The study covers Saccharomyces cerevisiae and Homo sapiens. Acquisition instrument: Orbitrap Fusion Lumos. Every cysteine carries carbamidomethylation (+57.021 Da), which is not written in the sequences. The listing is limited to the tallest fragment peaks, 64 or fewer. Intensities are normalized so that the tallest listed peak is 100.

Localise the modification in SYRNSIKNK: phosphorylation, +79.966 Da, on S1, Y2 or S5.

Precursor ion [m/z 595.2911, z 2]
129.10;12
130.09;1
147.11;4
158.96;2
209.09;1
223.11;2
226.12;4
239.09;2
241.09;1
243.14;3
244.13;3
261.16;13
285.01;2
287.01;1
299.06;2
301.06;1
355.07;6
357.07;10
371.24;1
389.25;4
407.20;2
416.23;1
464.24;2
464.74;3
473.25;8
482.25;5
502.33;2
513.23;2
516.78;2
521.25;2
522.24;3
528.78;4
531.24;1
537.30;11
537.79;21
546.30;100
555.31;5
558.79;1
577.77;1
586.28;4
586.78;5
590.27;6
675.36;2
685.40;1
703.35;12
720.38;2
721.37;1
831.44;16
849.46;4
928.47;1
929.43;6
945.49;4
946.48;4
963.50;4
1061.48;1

The ion evidence from b3 at 407.20 and b4 at 521.25 matches a modified S5 and not a modification on Y2. The ion evidence from b3 at 407.20 and b4 at 521.25 matches a modified S5 and not a modification on S1. Result: site S5, SYRNS(+79.97)IKNK.

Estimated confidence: firm
Identified fragments:
147.11 → y1
261.16 → y2
389.25 → y3
502.33 → y4
407.20 → b3
521.25 → b4
929.43 → b7
522.24 → b8^2
129.10 → y1-18
130.09 → y1-17
243.14 → y2-18
244.13 → y2-17
371.24 → y3-18
685.40 → y6-98
590.27 → b5-98
703.35 → b6-98
831.44 → b7-98
416.23 → b7-98^2
945.49 → b8-98
473.25 → b8-98^2
513.23 → b8-18^2
223.11 → a2
546.30 → p-98^2
586.28 → p-18^2
586.78 → p-17^2
946.48 → b8-98 iso1